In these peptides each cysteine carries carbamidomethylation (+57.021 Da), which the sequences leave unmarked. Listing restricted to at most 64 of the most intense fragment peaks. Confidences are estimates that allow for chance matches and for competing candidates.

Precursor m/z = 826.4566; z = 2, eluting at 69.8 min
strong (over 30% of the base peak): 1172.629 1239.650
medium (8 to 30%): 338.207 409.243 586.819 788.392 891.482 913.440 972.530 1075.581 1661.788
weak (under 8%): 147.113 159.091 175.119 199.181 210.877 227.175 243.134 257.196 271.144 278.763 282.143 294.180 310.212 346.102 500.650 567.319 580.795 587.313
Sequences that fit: {"[Gln->pyro-Glu]-QLLAAPPSPQVSGYIK": "very high, 99%"}
PTMs: cyclisation to pyroglutamate on the N-terminus
Share of listed intensity explained: 62%
Cleavages seen: 8 of 15
Protein's organism: Chlamydomonas reinhardtii
Residues whose order the peaks leave open: Q1-L3, P7-S8, P9-V11, G13-I15
Peaks accounted for: y1 = 147.113, LL-CO internal = 199.181, LL internal = 227.175, PPS internal = 282.143, a3 = 310.212, b3 = 338.207, b4 = 409.243, y5 = 567.319, y11²⁺ = 586.819, y8 = 891.482, y10 = 1075.581, b12 = 1172.629

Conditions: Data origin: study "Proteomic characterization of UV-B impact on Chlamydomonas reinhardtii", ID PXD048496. This one is from Chlamydomonas reinhardtii. Sample conditions: material: cells, membrane-enriched pellet; treatment: control (UV-B blocked); time: 16 h; medium: High Salt Medium. Cleavage enzyme: trypsin. MS/MS acquired on Q Exactive HF.